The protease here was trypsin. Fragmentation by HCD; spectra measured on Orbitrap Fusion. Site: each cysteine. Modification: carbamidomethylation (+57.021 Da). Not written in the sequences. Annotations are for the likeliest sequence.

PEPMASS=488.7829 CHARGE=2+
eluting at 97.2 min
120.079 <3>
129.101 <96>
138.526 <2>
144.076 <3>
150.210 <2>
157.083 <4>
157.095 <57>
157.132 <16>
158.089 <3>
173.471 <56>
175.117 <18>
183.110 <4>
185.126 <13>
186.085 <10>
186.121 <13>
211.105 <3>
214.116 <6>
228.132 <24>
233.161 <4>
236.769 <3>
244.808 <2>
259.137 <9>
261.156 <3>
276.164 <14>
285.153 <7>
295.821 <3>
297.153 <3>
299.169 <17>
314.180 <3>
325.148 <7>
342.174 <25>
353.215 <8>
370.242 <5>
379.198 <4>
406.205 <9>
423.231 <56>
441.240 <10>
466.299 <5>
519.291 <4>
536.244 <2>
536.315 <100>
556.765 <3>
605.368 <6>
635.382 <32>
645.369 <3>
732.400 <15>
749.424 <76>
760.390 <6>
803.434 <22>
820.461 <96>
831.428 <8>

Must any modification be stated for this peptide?
Yes; carbamylation on the N-terminus.

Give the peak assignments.
175.117 y1
276.164 y2
423.231 y3
536.315 y4
635.382 y5
749.424 y6
820.461 y7
157.095 b1
228.132 b2
342.174 b3
441.240 b4
158.089 y1-NH3
259.137 y2-NH3
406.205 y3-NH3
519.291 y4-NH3
732.400 y6-NH3
803.434 y7-NH3
325.148 b3-NH3
129.101 a1
314.180 a3
186.085 int. AN
186.121 int. NV-CO
214.116 int. NV
233.161 int. LF-CO
261.156 int. LF
285.153 int. ANV
120.079 Imm-F

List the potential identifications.
(+43.01)-LANVLFTR
Estimated confidence: 0.85
Lower-ranked matches: another sequence or form, 0.15